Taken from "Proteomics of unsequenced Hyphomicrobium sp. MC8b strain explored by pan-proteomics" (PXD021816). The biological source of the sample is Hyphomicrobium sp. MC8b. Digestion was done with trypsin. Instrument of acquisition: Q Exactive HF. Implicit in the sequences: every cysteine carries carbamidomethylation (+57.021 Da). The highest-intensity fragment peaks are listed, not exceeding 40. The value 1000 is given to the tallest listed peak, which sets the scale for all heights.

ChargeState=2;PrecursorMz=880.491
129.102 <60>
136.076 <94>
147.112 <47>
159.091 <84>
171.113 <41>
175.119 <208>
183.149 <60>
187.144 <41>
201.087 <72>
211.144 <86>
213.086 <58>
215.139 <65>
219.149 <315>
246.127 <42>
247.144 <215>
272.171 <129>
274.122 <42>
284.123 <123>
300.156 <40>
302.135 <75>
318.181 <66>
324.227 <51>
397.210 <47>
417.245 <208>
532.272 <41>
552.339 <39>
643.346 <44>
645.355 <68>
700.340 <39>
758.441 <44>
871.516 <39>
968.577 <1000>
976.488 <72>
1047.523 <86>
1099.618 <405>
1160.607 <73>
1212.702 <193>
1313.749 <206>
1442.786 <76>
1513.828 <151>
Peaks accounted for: 175.119 [y1] | 417.245 [y3] | 532.272 [y4] | 645.355 [y5] | 758.441 [y6] | 871.516 [y7] | 968.577 [y8] | 1099.618 [y9] | 1212.702 [y10] | 1313.749 [y11] | 1442.786 [y12] | 1513.828 [y13] | 247.144 [b2] | 318.181 [b3] | 643.346 [b6-H2O] | 219.149 [a2] | 171.113 [internal VA] | 183.149 [internal PL-CO] | 187.144 [internal TL-CO] | 201.087 [internal AE] | 211.144 [internal PL] | 215.139 [internal TL] | 284.123 [internal AET-H2O] | 300.156 [internal VAE] | 302.135 [internal AET] | 324.227 [internal PLI] | 552.339 [internal PLILD]
Best match: FVAETLMPLILDLER 0.99
PTMs: none
Intensity explained: 82%
Cleavages seen: 12 of 14
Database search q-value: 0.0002
Protein match: Tryptophan synthase beta chain (trpB, N0BDM7)
Measured neutral mass: 1758.967 Da
Order taken from the database: F1-V2, L13-E14